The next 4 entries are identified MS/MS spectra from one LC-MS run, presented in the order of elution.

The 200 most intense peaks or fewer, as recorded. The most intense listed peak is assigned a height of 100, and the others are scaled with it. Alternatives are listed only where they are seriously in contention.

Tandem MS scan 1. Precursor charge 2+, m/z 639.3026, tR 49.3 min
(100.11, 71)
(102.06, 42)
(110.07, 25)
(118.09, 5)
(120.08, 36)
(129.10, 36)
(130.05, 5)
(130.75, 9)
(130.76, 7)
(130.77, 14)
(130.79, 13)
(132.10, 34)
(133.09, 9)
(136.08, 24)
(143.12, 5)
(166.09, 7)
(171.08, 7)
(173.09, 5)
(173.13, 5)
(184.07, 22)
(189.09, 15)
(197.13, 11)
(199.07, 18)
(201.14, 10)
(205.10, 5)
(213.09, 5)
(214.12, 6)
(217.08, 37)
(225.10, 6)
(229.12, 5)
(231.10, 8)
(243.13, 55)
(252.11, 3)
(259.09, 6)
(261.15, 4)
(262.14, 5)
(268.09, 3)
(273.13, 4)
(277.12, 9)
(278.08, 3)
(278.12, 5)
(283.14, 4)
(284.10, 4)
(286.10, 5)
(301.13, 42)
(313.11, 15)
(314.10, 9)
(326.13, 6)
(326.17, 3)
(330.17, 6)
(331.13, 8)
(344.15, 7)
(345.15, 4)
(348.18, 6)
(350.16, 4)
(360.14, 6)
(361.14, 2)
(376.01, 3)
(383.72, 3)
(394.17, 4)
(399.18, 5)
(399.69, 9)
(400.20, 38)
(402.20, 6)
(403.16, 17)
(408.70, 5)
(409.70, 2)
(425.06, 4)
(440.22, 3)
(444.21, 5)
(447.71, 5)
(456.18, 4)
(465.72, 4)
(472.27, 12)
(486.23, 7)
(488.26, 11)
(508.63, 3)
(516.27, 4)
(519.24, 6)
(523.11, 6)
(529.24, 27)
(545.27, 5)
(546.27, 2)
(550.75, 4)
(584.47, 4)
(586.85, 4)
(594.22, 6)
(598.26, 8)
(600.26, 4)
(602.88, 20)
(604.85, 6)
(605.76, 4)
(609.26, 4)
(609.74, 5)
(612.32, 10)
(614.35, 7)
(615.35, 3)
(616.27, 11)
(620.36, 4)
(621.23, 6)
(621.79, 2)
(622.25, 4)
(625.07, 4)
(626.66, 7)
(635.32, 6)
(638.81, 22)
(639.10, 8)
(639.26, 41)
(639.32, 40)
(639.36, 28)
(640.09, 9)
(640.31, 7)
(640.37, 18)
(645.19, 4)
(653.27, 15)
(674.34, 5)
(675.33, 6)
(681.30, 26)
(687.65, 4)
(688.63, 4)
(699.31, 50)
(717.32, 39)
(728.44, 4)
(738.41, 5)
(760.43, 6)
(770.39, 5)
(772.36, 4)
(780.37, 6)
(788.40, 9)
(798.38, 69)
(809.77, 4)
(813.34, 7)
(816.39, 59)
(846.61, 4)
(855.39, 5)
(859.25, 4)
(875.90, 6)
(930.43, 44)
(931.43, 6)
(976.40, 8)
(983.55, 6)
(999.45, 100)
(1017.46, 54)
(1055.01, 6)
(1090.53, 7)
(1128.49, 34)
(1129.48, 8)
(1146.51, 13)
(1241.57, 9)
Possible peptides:
  YHVESTVNSEL (99%)
Mods: none | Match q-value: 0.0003
Peak annotations: 102.06 imm. E, 110.07 imm. H, 132.10 y1, 136.08 imm. Y, 171.08 internal ST-H2O, 189.09 internal ST, 199.07 internal ES-H2O, 214.12 internal VN, 217.08 internal ES, 229.12 internal VE, 243.13 y2-H2O, 261.15 y2, 273.13 a2, 301.13 b2, 313.11 internal NSE-H2O, 330.17 y3-H2O, 331.13 internal NSE, 348.18 y3, 350.16 b6-H2O++, 399.69 b7-H2O++, 400.20 b3, 402.20 internal STVN, 408.70 b7++, 444.21 y4-H2O, 465.72 b8++, 529.24 b4, 598.26 b5-H2O, 616.27 b5, 699.31 b6-H2O, 717.32 b6, 788.40 a7, 798.38 b7-H2O, 816.39 b7, 930.43 b8, 931.43 b8 M+1, 999.45 b9-H2O, 1017.46 b9, 1128.49 b10-H2O, 1146.51 b10

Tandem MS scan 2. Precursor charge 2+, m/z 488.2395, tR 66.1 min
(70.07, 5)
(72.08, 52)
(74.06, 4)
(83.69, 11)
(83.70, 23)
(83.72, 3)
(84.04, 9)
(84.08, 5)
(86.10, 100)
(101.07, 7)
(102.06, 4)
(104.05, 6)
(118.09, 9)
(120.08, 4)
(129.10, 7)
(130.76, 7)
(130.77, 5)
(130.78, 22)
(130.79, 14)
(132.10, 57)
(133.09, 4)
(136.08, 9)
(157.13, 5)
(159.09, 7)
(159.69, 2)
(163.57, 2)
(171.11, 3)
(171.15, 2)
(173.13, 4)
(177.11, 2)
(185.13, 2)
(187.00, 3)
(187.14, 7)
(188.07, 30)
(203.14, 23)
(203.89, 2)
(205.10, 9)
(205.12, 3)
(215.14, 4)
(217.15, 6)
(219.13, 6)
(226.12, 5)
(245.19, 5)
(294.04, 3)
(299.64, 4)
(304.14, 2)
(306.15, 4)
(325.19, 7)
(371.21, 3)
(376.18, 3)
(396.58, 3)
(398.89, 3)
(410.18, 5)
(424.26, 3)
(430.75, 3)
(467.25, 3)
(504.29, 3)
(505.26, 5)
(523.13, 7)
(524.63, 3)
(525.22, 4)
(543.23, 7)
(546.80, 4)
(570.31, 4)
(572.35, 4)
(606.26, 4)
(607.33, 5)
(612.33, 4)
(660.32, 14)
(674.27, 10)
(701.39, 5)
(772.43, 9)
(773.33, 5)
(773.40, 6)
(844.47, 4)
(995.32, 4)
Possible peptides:
  GHFNSMVAL (90%)
Mods: none | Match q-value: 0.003
Peak annotations: 72.08 imm. V, 86.10 imm. L/I, 104.05 imm. M, 120.08 imm. F, 132.10 y1, 171.11 internal VA, 185.13 y2-H2O, 203.14 y2, 525.22 b5-H2O, 543.23 b5, 674.27 b6, 773.33 b7

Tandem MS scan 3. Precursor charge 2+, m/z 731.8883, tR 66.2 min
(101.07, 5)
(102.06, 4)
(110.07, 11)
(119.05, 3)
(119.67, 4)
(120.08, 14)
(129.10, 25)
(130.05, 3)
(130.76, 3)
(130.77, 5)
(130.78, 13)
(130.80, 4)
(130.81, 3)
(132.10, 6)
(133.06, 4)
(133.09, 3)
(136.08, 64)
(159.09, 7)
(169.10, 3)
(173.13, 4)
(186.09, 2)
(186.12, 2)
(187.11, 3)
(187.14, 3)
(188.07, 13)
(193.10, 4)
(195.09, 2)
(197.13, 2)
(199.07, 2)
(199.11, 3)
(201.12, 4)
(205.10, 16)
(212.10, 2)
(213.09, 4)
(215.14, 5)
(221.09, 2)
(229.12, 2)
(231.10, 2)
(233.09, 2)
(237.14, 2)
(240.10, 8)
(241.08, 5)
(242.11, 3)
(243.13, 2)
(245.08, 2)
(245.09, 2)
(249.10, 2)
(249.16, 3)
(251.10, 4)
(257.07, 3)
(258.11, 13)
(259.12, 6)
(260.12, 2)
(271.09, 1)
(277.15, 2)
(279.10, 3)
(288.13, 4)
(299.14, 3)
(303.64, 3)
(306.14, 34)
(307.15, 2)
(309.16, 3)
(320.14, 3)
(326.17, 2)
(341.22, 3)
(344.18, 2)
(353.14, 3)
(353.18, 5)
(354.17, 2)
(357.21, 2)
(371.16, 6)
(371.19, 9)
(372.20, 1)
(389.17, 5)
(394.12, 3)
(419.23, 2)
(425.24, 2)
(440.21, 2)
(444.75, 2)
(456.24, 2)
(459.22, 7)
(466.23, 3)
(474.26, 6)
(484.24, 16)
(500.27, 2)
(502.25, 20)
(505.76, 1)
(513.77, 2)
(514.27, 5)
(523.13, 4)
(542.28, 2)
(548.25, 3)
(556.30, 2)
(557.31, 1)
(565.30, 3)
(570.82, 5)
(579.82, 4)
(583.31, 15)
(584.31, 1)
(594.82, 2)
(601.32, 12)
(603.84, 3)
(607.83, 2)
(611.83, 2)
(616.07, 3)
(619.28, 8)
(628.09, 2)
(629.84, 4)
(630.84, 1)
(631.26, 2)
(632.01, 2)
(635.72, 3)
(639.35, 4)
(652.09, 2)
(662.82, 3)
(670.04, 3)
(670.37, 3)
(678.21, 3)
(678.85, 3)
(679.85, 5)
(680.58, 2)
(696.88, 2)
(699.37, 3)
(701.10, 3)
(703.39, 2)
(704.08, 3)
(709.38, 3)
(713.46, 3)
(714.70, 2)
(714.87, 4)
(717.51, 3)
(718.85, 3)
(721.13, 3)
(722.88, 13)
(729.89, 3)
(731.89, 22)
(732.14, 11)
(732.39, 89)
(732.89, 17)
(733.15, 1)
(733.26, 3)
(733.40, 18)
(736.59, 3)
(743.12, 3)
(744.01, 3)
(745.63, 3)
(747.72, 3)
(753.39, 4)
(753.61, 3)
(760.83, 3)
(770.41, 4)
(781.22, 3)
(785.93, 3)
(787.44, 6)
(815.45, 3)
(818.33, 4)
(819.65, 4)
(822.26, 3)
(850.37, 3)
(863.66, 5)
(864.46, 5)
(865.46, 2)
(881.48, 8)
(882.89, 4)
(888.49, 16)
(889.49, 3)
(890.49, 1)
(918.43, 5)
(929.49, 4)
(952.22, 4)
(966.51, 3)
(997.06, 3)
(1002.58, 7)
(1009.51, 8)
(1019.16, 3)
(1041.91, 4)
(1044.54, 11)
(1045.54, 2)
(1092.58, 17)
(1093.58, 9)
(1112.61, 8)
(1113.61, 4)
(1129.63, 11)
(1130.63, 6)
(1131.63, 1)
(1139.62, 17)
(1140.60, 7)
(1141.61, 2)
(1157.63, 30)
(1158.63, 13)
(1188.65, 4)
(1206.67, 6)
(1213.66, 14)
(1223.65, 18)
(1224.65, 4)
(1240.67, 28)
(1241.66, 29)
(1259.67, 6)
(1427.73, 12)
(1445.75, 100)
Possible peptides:
  QELPREKYLTW (99%)
Mods: none | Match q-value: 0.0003
Peak annotations: 101.07 a1, 102.06 imm. E, 136.08 imm. Y, 159.09 imm. W, 205.10 y1, 240.10 b2-H2O, 241.08 b2-NH3, 258.11 b2, 288.13 y2-H2O, 306.14 y2, 307.15 y2 M+1, 353.18 b3-H2O, 354.17 b3-NH3, 371.19 b3, 372.20 b3 M+1, 419.23 y3, 513.77 b8-H2O++, 594.82 y9-NH3++, 629.84 b10++, 722.88 p-H2O++, 731.89 p++, 753.39 b6, 787.44 internal PREKYL, 864.46 b7-NH3, 865.46 b7-NH3 M+1, 881.48 b7, 1044.54 b8, 1045.54 b8 M+1, 1092.58 y8, 1093.58 y8 M+1, 1129.63 a9, 1130.63 a9 M+1, 1131.63 a9 M+2, 1139.62 b9-H2O, 1140.60 b9-NH3, 1141.61 b9-NH3 M+1, 1157.63 b9, 1158.63 b9 M+1, 1188.65 y9-NH3, 1240.67 b10-H2O, 1241.66 b10-NH3

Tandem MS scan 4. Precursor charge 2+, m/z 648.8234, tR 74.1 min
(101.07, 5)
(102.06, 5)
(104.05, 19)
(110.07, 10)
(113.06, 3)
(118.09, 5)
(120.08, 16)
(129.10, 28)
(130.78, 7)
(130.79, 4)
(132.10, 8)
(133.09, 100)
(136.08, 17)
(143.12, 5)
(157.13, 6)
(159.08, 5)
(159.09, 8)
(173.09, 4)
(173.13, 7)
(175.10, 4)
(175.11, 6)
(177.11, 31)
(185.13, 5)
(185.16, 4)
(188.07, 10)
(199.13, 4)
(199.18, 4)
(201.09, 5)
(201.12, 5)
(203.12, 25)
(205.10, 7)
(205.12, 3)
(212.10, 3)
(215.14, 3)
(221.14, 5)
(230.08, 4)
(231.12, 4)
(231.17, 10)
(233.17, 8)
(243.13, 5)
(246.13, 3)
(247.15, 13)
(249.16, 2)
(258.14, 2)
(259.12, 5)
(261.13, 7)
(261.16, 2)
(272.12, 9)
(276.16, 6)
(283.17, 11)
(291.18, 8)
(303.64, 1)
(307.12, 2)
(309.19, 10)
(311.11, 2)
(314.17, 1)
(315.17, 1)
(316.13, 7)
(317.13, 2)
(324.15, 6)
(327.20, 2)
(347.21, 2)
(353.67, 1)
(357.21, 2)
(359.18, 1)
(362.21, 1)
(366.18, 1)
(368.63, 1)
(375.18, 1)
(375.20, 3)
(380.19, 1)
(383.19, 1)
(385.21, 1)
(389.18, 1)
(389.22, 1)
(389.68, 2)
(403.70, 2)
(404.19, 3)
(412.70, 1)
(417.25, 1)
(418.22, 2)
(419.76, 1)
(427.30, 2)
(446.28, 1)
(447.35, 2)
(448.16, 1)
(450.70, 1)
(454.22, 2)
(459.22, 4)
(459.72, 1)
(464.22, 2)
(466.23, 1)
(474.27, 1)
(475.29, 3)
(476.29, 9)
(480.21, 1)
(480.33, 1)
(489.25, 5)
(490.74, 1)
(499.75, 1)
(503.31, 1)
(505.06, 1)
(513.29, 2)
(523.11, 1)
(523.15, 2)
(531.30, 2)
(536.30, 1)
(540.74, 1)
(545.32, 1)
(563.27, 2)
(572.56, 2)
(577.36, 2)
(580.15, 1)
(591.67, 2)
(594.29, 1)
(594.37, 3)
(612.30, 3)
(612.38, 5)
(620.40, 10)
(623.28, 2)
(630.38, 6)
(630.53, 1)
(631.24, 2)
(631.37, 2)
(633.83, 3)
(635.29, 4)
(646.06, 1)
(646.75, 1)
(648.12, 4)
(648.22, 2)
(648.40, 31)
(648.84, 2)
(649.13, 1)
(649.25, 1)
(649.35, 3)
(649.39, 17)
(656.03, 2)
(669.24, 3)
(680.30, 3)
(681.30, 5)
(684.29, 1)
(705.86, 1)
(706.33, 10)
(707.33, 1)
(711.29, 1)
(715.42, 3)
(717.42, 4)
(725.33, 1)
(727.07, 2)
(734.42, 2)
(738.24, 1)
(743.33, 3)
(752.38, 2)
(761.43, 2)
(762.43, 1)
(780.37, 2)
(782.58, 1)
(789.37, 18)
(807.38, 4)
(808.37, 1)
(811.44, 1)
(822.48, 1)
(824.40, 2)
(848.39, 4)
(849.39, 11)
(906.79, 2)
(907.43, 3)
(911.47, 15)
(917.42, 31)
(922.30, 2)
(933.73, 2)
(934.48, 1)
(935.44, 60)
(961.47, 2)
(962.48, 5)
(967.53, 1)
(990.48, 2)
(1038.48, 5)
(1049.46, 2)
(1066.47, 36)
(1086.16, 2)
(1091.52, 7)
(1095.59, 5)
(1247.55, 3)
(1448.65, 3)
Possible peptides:
  WHPDVATQMVL (99%)
Mods: none | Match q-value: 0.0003
Peak annotations: 101.07 imm. Q, 104.05 imm. M, 110.07 imm. H, 132.10 y1, 159.09 imm. W, 231.17 y2, 324.15 b2, 353.67 b6++, 359.18 internal QMV, 362.21 y3, 383.19 internal PDVA, 404.19 b7++, 459.22 b8-H2O++, 459.72 b8-H2O++ M+1, 612.30 internal PDVATQ, 635.29 b5, 706.33 b6, 707.33 b6 M+1, 761.43 y7, 762.43 y7 M+1, 789.37 b7-H2O, 807.38 b7, 808.37 b7 M+1, 917.42 b8-H2O, 935.44 b8, 1038.48 a9, 1049.46 b9-NH3, 1066.47 b9

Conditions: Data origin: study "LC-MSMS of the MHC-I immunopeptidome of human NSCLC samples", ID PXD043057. Taxon: Homo sapiens. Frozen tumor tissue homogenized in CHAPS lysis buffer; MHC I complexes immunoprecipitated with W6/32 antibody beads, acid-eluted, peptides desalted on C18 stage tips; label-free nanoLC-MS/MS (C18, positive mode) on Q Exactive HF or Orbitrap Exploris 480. Recorded for this sample: material: lung tumor tissue; clinical group: non-small cell lung carcinoma; extract: MHC class I immunoprecipitation (W6/32), eluted peptides. Data were acquired on peptides that had not been treated with a protease.